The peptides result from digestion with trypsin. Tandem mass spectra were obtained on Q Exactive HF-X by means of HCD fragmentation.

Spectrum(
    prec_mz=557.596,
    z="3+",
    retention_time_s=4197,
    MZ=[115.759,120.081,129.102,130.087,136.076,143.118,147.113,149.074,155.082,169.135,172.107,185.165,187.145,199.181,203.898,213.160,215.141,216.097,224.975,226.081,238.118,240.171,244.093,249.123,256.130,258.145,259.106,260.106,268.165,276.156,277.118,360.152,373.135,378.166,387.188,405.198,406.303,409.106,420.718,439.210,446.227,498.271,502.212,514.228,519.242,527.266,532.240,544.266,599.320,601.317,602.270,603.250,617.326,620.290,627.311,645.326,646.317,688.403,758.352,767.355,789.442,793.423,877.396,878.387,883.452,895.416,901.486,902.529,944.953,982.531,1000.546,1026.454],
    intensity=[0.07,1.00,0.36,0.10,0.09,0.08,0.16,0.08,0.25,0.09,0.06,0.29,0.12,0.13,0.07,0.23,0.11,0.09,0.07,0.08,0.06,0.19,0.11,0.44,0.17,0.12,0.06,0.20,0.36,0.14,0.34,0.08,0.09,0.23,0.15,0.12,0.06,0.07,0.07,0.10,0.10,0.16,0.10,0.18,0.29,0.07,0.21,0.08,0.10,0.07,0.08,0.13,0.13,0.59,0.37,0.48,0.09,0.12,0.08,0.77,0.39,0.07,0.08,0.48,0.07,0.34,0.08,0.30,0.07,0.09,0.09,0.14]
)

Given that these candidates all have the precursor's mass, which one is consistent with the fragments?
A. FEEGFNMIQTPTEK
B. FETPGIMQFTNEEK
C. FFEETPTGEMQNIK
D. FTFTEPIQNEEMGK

The answer is FETPGIMQFTNEEK, option B. Matching the b and y ions to the spectrum gives 3 for A, 12 for B, 1 for C and 2 for D.

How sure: secure, 99%
Marked peaks:
120.081: imm F
129.102: y(1)-H2O+
130.087: y(1)-NH3+
147.113: y(1)+
155.082: int PG
216.097: int TN
226.081: int NE-H2O
238.118: int TPG-H2O
244.093: int NE
249.123: a(2)+
256.130: int TPG
258.145: y(2)-H2O+
259.106: b(2)-H2O+
260.106: int MQ
268.165: int PGI
276.156: y(2)+
277.118: b(2)+
360.152: b(3)-H2O+
373.135: int NEE
378.166: b(3)+
387.188: y(3)-H2O+
405.198: y(3)+
439.210: y(7)-H2O++
502.212: y(4)-NH3+
514.228: b(5)-H2O+
519.242: y(4)+
527.266: int PGIMQ
532.240: b(5)+
617.326: a(6)+
620.290: y(5)+
627.311: b(6)-H2O+
645.326: b(6)+
758.352: b(7)-H2O+
767.355: y(6)+
878.387: y(7)-NH3+
895.416: y(7)+
1026.454: y(8)+